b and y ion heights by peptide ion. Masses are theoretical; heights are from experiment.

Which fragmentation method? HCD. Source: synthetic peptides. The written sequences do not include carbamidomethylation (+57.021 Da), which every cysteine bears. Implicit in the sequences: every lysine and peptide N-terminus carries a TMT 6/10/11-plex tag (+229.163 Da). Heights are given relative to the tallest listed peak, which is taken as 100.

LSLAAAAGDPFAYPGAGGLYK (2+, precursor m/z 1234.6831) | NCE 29
343.254	10	b1+
376.276	14	y1+
430.286	7	b2+
539.339	10	y2+
543.370	13	b3+
614.407	22	b4+
652.423	2	y3+
685.445	25	b5+
709.445	4	y4+
735.403	1	y12++
756.482	29	b6+
766.466	12	y5+
827.519	25	b7+
837.503	3	y6+
884.540	8	b8+
894.525	4	y7+
991.577	86	y8+
999.567	100	b9+
1063.560	1	y20++
1096.620	1	b10+
1154.641	20	y9+
1243.688	8	b11+
1314.725	18	b12+
1372.746	1	y11+
1469.799	60	y12+
1477.789	25	b13+
1584.826	3	y13+
1641.847	9	y14+
1702.900	3	b16+
1712.885	8	y15+
1783.922	6	y16+
1854.959	3	y17+
1925.996	2	y18+

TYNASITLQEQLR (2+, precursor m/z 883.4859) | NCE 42
175.119	100	y1+
288.203	19	y2+
331.218	78	b1+
416.262	39	y3+
494.281	32	b2+
545.304	11	y4+
608.324	66	b3+
673.363	10	y5+
679.361	58	b4+
766.393	87	b5+
786.447	11	y6+
879.477	28	b6+
887.495	14	y7+
980.525	28	b7+
1000.579	8	y8+
1087.611	11	y9+
1093.609	7	b8+
1158.648	10	y10+
1221.668	3	b9+
1272.691	9	y11+
1435.754	7	y12+

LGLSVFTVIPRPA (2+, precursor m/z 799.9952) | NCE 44
187.108	100	y2+
343.209	5	y3+
343.254	68	b1+
400.276	90	b2+
440.262	67	y4+
513.360	67	b3+
553.346	16	y5+
600.392	91	b4+
652.414	17	y6+
699.460	88	b5+
706.945	11	b11++
753.462	20	y7+
846.529	60	b6+
900.530	25	y8+
947.576	76	b7+
999.599	14	y9+
1046.645	26	b8+
1086.631	32	y10+
1159.729	11	b9+
1199.715	7	y11+
1256.736	45	y12+

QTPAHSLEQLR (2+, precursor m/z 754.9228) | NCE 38
175.119	52	y1+
288.203	9	y2+
358.229	100	b1+
382.716	21	b5++
416.262	35	y3+
426.232	30	b6++
441.743	6	y7++
459.276	61	b2+
482.774	4	b7++
545.304	6	y4+
547.296	26	b8++
611.325	15	b9++
627.366	25	b4+
658.388	9	y5+
667.867	5	b10++
745.420	20	y6+
764.425	15	b5+
851.457	7	b6+
882.479	11	y7+
953.516	7	y8+
1050.569	55	y9+
1093.584	7	b8+
1151.617	20	y10+
1221.642	6	b9+
1334.727	6	b10+

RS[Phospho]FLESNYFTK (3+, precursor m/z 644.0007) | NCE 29
277.138	16	b2++
350.673	4	b3++
376.276	60	y1+
407.215	16	b4++
471.736	76	b5++
477.323	100	y2+
515.252	13	b6++
572.273	46	b7++
624.392	92	y3+
653.805	60	b8++
727.339	22	b9++
787.455	33	y4+
901.498	9	y5+
988.530	23	y6+
1117.573	6	y7+

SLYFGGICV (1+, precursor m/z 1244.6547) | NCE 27
278.117	9	y2+
317.202	14	b1+
430.286	34	b2+
505.244	3	y5+
593.350	71	b3+
652.312	6	y6+
740.418	69	b4+
797.440	34	b5+
815.376	3	y7+
854.461	50	b6+
928.460	3	y8+
967.545	100	b7+
1127.576	38	b8+

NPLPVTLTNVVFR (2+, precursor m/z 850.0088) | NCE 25
175.119	10	y1+
322.187	2	y2+
344.213	100	b1+
421.256	2	y3+
441.266	8	b2+
524.811	2	y9++
554.350	62	b3+
573.338	5	y10++
634.367	2	y5+
651.403	1	b4+
678.406	4	y12++
735.415	3	y6+
750.471	6	b5+
949.547	6	y8+
964.603	3	b7+
1048.615	3	y9+
1065.651	1	b8+
1145.668	64	y10+
1179.693	2	b9+
1258.752	3	y11+
1278.762	3	b10+
1355.805	73	y12+
1377.830	3	b11+
1524.899	4	b12+

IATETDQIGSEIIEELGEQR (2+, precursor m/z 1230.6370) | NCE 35
175.119	19	y1+
303.178	37	y2+
343.254	67	b1+
414.291	45	b2+
432.220	3	y3+
489.242	18	y4+
515.339	25	b3+
602.326	31	y5+
644.382	40	b4+
731.368	27	y6+
745.429	17	b5+
860.456	100	b6+
973.495	18	y8+
988.515	53	b7+
1086.579	24	y9+
1101.599	37	b8+
1158.620	14	b9+
1215.622	11	y10+
1245.652	8	b10+
1302.654	15	y11+
1359.675	65	y12+
1374.695	22	b11+
1472.759	24	y13+
1487.779	17	b12+
1600.818	59	y14+
1715.845	11	y15+
1729.906	7	b14+
1816.892	20	y16+
1858.948	6	b15+
1945.935	9	y17+
1972.032	3	b16+

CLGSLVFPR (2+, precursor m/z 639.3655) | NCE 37
175.119	30	y1+
272.172	39	y2+
390.201	54	b1+
419.240	17	y3+
503.285	16	b2+
518.309	9	y4+
560.306	13	b3+
631.393	9	y5+
647.338	55	b4+
718.425	7	y6+
760.422	100	b5+
775.446	38	y7+
859.491	98	b6+
888.530	37	y8+
1006.559	32	b7+

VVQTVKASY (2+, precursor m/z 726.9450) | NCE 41
182.081	3	y1+
329.239	100	b1+
428.307	55	b2+
556.366	65	b3+
557.373	38	b6++
592.892	13	b7++
636.408	4	b8++
657.413	63	b4+
697.408	50	y4+
756.482	34	b5+
796.477	21	y5+
897.524	26	y6+
1025.583	23	y7+
1124.651	30	y8+